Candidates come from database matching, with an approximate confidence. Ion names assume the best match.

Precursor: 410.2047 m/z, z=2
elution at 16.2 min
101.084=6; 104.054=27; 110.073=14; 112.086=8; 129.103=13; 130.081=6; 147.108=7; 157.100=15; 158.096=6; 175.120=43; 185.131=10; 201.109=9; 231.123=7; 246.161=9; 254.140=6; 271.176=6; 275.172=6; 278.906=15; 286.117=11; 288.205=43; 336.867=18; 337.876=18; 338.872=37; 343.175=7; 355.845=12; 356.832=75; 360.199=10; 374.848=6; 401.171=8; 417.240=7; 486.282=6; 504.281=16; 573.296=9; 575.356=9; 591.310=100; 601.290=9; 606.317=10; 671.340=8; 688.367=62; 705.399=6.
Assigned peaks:
m/z 104.05: M immonium
m/z 158.10: y1-NH3+
m/z 175.12: y1+
m/z 201.11: a2+
m/z 271.18: y2-NH3+
m/z 288.21: y2+
m/z 401.17: int PSSE
m/z 504.28: y4+
m/z 573.30: y5-H2O+
m/z 591.31: y5+
m/z 671.34: y6-NH3+
m/z 688.37: y6+
Match: MPSSEIR - very high, 99%
Modifications: none | Elemental formula: C33H58N10O12S | Theoretical neutral mass: 818.3956 Da | Explained intensity: 48% | Bonds covered: 5 of 6 | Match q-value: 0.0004 | Protein's organism: Corynebacterium glutamicum

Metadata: The sample was sourced from Corynebacterium glutamicum ATCC 13032. Experimental condition: strain: ATCC 13032; genotype: wild type; material: cells; medium: glucose minimal medium; time: late exponential phase; treatment: regular iron; dose: 36 µM iron. The protease used was trypsin. The instrument was TripleTOF 6600.